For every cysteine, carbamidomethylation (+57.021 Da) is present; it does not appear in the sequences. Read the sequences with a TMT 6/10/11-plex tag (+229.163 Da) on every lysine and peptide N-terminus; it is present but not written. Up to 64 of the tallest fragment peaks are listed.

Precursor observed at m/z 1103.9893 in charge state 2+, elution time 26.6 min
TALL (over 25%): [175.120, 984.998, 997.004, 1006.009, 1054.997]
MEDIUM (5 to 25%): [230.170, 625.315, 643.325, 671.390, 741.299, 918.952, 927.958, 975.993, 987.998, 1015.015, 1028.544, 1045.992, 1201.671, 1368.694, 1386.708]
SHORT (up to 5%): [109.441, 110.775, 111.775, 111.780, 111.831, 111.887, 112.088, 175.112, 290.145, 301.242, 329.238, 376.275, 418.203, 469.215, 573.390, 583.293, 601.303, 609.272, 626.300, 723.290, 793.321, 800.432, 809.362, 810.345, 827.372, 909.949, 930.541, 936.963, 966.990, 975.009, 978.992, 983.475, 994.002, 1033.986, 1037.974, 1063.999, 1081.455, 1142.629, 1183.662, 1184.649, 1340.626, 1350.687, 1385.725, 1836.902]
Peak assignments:
- y1, 175.120
- y2, 290.145
- y3, 418.203
- y5, 741.299
- b1, 329.238
- b5, 671.390
- b6, 800.432
- b8, 1028.544
- b9, 1184.649
- y5-H3PO4, 643.325
- y5-H2O, 723.290
- y8-H3PO4, 1081.455
- b11-H3PO4, 1368.694
- a1, 301.242
- prec-H3PO4++, 1054.997
- imm R-NH3, 112.088
- tag ion, 230.170
Top candidate: VGGLDEIDRS(+79.97)DS(+79.97)RQDR
ID confidence: very strong
Formula: C79[13C]4H142N27[15N]O38P2
Monoisotopic mass: 2205.9620 Da
Error: +0.9 ppm
Backbone bonds with an ion: 9 of 15
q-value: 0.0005
Organism: Danio rerio
Order not shown by the fragments: G2-D5, I7-D8, S10-D11, S12-R13

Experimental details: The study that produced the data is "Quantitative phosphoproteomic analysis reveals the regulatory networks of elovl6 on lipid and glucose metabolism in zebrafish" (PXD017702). Source species: Danio rerio. Conditions of this sample: material: liver; extract: IMAC phosphopeptide enrichment; tmt mix: wild type and elovl6 knockout livers. Protease: trypsin. Acquisition: HCD on Q Exactive Plus.